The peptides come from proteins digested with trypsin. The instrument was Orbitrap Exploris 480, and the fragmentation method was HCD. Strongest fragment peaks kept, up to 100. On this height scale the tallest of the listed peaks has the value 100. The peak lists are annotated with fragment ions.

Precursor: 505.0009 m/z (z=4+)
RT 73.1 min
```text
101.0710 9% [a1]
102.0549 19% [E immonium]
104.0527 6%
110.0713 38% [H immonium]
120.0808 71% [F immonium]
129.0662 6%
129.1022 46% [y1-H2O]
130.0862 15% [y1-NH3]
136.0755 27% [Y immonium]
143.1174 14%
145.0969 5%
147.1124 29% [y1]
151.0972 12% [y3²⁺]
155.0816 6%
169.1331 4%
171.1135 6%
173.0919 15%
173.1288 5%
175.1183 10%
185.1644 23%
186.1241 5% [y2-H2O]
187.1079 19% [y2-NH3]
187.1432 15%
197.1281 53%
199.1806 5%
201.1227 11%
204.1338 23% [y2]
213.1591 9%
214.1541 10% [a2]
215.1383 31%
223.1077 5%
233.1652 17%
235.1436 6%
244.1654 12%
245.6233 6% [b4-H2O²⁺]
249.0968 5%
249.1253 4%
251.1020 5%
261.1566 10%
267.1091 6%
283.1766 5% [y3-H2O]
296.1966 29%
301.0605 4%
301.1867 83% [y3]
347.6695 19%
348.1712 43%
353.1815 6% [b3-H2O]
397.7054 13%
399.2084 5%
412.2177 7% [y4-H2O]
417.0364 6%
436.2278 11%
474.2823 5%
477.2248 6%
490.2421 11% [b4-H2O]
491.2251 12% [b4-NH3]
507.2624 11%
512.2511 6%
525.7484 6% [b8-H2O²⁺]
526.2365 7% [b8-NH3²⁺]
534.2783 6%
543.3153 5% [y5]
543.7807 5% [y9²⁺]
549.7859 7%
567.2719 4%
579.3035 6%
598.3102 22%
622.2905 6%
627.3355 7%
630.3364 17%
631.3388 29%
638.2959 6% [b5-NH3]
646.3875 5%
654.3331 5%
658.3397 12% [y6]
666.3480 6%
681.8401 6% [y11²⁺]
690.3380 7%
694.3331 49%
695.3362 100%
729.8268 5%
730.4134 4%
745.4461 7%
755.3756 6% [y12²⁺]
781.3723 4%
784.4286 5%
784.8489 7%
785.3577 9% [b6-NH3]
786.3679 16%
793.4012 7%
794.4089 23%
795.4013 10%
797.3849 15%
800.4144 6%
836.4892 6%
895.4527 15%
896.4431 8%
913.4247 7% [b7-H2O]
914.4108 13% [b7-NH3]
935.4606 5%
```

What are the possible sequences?
QIEHFFEHYKDLEPGK (confident, 99%)

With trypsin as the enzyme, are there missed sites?
1, located after K10.

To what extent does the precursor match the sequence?
That is an error of +0.2 ppm, since the calculated m/z is 505.0008.